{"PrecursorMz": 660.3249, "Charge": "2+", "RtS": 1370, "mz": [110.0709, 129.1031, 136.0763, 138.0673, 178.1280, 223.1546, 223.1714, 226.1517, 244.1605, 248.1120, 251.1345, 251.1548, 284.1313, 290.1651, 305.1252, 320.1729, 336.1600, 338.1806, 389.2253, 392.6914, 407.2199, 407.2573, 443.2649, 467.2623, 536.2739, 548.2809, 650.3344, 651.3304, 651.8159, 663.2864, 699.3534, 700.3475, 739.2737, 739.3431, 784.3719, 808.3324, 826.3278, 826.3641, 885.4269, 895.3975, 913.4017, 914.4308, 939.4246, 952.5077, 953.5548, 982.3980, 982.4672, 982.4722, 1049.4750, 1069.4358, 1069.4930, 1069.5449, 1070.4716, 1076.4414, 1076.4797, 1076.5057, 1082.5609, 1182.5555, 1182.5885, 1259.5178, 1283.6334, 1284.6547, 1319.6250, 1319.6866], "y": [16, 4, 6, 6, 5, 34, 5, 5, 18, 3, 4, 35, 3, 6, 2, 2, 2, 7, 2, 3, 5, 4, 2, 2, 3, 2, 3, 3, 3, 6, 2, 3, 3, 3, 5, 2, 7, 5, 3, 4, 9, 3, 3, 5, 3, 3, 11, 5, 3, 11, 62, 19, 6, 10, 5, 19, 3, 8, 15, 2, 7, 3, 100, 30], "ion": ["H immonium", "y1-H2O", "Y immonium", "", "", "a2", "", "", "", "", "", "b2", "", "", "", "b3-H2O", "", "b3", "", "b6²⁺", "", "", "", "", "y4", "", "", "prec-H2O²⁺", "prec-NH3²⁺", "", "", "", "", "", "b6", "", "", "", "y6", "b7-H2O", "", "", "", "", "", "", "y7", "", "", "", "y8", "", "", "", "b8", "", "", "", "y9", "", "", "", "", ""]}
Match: HISPWYEYPK
Estimated probability: 99%
Modified residues: none; Molecular formula: C65H86N14O16; Monoisotopic mass: 1318.6346 Da; Neutral mass: 1318.635 Da; Residues the ladder does not order: W5-Y6, E7-Y8, P9-K10

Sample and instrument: Sample origin: Opisthorchis viverrini. The sample: material: extracellular vesicles pelleting at 15,000 g (microvesicles); extract: EV cargo (luminal) proteins. Proteins were subjected to digestion with trypsin. MS used: TripleTOF 6600.